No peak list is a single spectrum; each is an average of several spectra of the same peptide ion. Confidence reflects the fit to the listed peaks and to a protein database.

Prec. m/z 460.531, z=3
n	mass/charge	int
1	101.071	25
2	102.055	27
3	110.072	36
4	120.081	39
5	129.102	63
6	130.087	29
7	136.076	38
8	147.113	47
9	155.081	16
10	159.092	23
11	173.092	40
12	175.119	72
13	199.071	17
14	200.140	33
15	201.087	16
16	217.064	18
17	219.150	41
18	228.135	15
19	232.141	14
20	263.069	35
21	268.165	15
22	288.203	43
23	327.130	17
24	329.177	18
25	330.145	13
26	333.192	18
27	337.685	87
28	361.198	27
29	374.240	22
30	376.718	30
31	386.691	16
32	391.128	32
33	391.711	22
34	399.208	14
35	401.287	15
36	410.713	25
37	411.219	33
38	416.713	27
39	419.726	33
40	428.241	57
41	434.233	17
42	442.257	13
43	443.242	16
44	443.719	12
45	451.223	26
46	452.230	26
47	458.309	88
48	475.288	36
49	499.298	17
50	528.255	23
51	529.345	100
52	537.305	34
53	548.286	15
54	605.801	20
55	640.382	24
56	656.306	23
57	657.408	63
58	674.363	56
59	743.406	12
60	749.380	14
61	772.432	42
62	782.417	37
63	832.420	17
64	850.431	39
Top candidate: AEYDQM[Oxidation]WQHR
Certainty: 90%
Formula: C59H82N18O19S; Backbone bonds with an ion: 3 of 9
Labelled peaks: {"y1": 175.119, "a2": 173.092, "imm. Y": 136.076, "imm. H": 110.072, "imm. E": 102.055, "y6++": 451.223, "imm. Q": 101.071, "imm. W": 159.092, "b2": 201.087}

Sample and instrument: The material is from Escherichia coli. The method of fragmentation was HCD.